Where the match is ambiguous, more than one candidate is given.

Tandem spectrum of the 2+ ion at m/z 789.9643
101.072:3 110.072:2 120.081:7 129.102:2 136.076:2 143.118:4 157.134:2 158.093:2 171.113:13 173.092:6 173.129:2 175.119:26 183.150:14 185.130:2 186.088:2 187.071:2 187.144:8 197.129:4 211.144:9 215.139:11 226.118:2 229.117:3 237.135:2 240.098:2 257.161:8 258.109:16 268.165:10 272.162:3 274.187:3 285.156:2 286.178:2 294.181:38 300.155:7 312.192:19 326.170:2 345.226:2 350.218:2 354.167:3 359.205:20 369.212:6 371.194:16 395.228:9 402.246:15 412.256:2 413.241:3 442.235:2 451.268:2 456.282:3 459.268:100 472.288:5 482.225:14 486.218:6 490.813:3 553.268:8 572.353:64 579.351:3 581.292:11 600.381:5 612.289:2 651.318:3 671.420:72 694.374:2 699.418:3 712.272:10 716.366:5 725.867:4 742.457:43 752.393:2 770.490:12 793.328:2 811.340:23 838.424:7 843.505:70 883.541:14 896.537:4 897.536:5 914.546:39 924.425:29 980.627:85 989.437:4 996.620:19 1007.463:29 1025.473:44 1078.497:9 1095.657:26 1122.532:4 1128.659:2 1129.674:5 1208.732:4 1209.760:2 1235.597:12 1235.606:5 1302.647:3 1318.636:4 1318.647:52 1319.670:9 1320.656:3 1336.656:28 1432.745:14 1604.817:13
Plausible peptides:
* LGEALDPLGLAGALLR (confidence 99%)
Molecular formula: C71H123N19O21
Calculated monoisotopic mass: 1577.9141 Da
Mass error: -0.0 ppm
Bond coverage: 8 of 15
Protein's organism: Trypanosoma brucei
Precursor neutral mass: 1577.914 Da
Residues the ladder does not order: L1-G2, P7-L8, G9-L10, A11-L15
Annotated peaks: [(175.119, "y1"), (600.381, "y6"), (770.490, "y8"), (980.627, "y10"), (490.813, "y10^2"), (1095.657, "y11"), (1208.732, "y12"), (171.113, "b2"), (300.155, "b3"), (371.194, "b4"), (158.093, "y1-NH3"), (581.292, "b6-H2O"), (143.118, "a2"), (272.162, "a3")]

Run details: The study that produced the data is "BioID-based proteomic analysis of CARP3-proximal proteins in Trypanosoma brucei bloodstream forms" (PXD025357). The sample originates from Trypanosoma brucei. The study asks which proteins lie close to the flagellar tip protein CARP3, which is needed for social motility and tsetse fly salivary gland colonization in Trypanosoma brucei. The sample: material: cells; time: bloodstream form. Enzyme: trypsin. Mass spectrometer used: Q Exactive. Where isotope peaks gave a fragment's charge, it was converted to its singly charged m/z.